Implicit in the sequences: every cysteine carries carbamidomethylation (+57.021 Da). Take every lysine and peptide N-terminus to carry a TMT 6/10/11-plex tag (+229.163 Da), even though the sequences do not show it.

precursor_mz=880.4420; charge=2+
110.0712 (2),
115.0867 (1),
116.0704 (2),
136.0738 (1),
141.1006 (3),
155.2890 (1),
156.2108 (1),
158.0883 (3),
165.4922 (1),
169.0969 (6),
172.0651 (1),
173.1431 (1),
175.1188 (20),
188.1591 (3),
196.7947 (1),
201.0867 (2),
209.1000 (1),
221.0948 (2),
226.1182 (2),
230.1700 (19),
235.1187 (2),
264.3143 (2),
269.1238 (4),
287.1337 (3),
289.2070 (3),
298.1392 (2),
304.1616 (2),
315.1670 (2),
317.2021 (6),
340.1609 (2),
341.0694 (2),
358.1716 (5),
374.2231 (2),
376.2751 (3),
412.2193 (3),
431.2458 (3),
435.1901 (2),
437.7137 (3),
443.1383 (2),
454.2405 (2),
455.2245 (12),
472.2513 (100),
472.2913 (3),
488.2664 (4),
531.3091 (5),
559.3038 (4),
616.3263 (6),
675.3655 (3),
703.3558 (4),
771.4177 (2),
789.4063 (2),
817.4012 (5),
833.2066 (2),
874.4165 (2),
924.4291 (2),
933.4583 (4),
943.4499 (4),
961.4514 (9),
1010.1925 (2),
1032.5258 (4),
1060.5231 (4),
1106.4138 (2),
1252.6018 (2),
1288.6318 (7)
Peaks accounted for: 175.1188 = y1 | 304.1616 = y2 | 472.2513 = y4 | 317.2021 = b1 | 374.2231 = b2 | 431.2458 = b3 | 488.2664 = b4 | 559.3038 = b5 | 616.3263 = b6 | 703.3558 = b7 | 817.4012 = b8 | 874.4165 = b9 | 961.4514 = b10 | 1060.5231 = b11 | 1288.6318 = b13 | 287.1337 = y2-NH3 | 358.1716 = y3-NH3 | 454.2405 = y4-H2O | 455.2245 = y4-NH3 | 943.4499 = b10-H2O | 289.2070 = a1 | 531.3091 = a5 | 675.3655 = a7 | 789.4063 = a8 | 933.4583 = a10 | 1032.5258 = a11 | 141.1006 = int PA-CO | 169.0969 = int PA | 201.0867 = int AE | 298.1392 = int PAE | 230.1700 = tag ion
What it could be: {"SGGGAGSNGSVLDPAER": "very high"}
Theoretical neutral mass: 1758.8699 Da
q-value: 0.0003
Measured neutral mass: 1758.869 Da
Stretches of unproven order: L12-D13, P14-A15

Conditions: The sample was taken from Homo sapiens. Conditions of this sample: material: secretome (cell culture supernatant). Proteolytic enzyme: trypsin. Instrument for these spectra: Q Exactive.